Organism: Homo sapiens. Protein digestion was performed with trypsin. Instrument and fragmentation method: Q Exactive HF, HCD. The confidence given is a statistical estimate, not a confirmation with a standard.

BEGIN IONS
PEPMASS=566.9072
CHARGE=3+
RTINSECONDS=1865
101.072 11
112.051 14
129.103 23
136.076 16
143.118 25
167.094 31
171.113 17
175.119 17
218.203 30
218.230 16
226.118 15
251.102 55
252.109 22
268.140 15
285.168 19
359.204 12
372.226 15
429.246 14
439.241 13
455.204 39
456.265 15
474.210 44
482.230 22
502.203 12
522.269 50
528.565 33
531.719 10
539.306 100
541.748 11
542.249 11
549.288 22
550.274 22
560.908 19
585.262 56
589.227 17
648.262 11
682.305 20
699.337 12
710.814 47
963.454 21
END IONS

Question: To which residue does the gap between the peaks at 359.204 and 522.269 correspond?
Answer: The gap comes to 163.065. The residue that fits is tyrosine (Y), residue mass 163.063.

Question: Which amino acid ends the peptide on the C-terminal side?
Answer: Arginine (R).

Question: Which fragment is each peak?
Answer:
y10++	585.262
a2	251.102
y4	522.269
y12++	710.814
y12+++	474.210
y11+++	455.204
y13+++	528.565
y11++	682.305
precursor-H2O+++	560.908
y1	175.119
b10++	589.227
immonium Y	136.076
y3	359.204
int YGH(cam)S	502.203
y9++ isotope	542.249
y9++	541.748
b9++	531.719

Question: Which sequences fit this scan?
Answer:
- DYGH(cam)SSSRDDYPSR	good, 90%